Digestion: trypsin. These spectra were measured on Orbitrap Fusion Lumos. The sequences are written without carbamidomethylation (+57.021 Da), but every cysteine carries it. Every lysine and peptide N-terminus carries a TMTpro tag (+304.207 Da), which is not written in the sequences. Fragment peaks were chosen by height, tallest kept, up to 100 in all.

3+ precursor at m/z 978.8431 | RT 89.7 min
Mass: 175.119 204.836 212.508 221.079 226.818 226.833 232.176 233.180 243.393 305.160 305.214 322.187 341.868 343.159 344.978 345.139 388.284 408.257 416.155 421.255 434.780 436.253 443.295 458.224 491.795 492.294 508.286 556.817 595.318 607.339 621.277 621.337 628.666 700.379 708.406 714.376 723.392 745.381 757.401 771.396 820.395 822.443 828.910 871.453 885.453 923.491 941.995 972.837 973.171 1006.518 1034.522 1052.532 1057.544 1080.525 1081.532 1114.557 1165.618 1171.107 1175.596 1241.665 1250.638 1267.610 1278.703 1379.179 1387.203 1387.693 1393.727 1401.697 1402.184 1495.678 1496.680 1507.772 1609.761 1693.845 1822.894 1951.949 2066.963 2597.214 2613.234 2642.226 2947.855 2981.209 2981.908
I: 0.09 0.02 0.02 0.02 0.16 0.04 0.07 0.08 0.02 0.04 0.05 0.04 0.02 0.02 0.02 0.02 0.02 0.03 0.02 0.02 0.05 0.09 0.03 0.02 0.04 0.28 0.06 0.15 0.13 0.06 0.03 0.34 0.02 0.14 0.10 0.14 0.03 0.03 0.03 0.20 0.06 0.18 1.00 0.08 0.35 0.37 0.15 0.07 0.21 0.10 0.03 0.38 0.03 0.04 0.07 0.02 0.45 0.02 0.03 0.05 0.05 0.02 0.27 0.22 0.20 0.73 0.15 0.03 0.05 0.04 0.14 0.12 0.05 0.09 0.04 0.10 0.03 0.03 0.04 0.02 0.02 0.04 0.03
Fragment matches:
175.119  y1
305.160  y2-17
305.214  cleaved tag
322.187  y2
343.159  int(NDI)
345.139  int(ETN)
408.257  a1
416.155  int(WND)
421.255  y3
434.780  b2(2+)
436.253  b1
458.224  int(IETN)
492.294  b3(2+)
508.286  y4
556.817  b4(2+)
595.318  y5
621.337  b5(2+)
708.406  y6
714.376  b6(2+)
745.381  y13-18(2+)
771.396  b7(2+)
820.395  b8-17(2+)
822.443  y7
828.910  b8(2+)
885.453  b9(2+)
923.491  y8
941.995  b10(2+)
972.837  precursor-18(3+)
973.171  precursor-17(3+)
1006.518  b11(2+)
1034.522  y9-18
1052.532  y9
1165.618  y10
1241.665  b5
1278.703  y11
1393.727  y12
1507.772  y13
1693.845  y14
1822.894  y15
1951.949  y16
2066.963  y17
Candidate: MKDEEWNDIIETNLSSVFR
Estimated probability: 0.99
Modifications: only the fixed ones
Calculated monoisotopic mass: 2933.5090 Da
Error: -0.5 ppm
Precursor neutral mass: 2933.507 Da
Residues whose order the peaks leave open: none